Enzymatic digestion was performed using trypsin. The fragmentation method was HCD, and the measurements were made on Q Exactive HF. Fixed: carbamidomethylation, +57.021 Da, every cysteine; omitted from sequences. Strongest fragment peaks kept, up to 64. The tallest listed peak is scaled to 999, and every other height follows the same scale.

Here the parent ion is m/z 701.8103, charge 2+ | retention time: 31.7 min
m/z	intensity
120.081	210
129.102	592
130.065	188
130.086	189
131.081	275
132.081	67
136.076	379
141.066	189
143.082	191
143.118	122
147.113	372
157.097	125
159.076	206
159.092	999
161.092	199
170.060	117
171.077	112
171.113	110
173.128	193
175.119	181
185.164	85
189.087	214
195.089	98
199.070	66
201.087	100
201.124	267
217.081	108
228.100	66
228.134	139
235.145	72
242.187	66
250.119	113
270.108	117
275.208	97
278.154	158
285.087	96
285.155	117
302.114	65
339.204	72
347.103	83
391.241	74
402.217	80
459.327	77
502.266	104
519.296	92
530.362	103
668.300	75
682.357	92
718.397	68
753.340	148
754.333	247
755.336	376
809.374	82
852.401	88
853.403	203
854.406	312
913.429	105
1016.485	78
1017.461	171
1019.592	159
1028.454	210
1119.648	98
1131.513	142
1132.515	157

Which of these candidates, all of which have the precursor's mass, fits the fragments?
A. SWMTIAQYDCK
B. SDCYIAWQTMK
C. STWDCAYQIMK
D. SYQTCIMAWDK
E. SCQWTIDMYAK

C, STWDCAYQIMK.

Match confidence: 0.99
Peak labels: y1 = 147.11, y2 = 278.15, y3 = 391.24, y4 = 519.30, y5 = 682.36, y7 = 913.43, y8 = 1028.45, b2 = 189.09, y1-18 = 129.10, y1-17 = 130.09, y4-17 = 502.27, b2-18 = 171.08, a2 = 161.09, int(DCA) = 347.10, immonium Y = 136.08, immonium W = 159.09